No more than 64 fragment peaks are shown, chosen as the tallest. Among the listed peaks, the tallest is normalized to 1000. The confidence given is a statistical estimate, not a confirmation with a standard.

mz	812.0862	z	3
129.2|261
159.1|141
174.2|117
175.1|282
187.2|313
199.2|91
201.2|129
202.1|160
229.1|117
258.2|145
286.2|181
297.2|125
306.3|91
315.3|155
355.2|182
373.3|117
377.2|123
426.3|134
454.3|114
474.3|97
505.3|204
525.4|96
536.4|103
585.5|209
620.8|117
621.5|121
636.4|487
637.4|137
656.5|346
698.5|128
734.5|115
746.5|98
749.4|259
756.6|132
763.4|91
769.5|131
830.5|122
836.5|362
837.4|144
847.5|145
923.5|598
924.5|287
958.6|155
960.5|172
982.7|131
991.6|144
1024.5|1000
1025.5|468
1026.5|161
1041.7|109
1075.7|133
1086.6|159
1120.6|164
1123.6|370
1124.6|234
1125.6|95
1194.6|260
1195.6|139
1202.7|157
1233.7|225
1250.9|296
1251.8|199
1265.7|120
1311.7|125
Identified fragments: 175.1 -> y1 +R; 306.3 -> y2 +M; 377.2 -> y3 +A; 505.3 -> y4 +Q; 636.4 -> y5 +M; 749.4 -> y6 +I; 836.5 -> y7 +S; 923.5 -> y8 +S; 1024.5 -> y9 +T; 1123.6 -> y10 +V; 1194.6 -> y11 +A; 1265.7 -> y12 +A; 187.2 -> b2 +GE; 286.2 -> b3 +V; 373.3 -> b4 +S; 1041.7 -> b10; 585.5 -> b11^2+ +Q; 620.8 -> b12^2+ +A; 1311.7 -> b13 +A; 656.5 -> b13^2+; 756.6 -> b15^2+ +VT; 355.2 -> b4-H2O; 454.3 -> b5-H2O; 525.4 -> b6-H2O; 159.1 -> a2; 258.2 -> a3; 637.4 -> y5 iso1; 837.4 -> y7 iso1; 924.5 -> y8 iso1; 1025.5 -> y9 iso1; 1195.6 -> y11 iso1
Peptide matches:
* GEVSVALKEQQAAVTSSIMQAMR (very high)
Formula: C101H176N30O35S2
Calculated mass: 2433.2356 Da
Matched intensity: 61%
Cleavages seen: 16 of 22
Residues whose order the peaks leave open: G1-E2, V5-Q10

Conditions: This sample is of Homo sapiens origin. Recorded for this sample: strain: HEK; material: cell lysate; extract: GFP-Trap immunoprecipitation, on-bead trypsin/LysC digest; time: 2 days after transfection. Digestion: trypsin. MS/MS on Orbitrap Fusion, fragmentation by HCD. Fragment masses are of low resolution, good to about 0.5 m/z.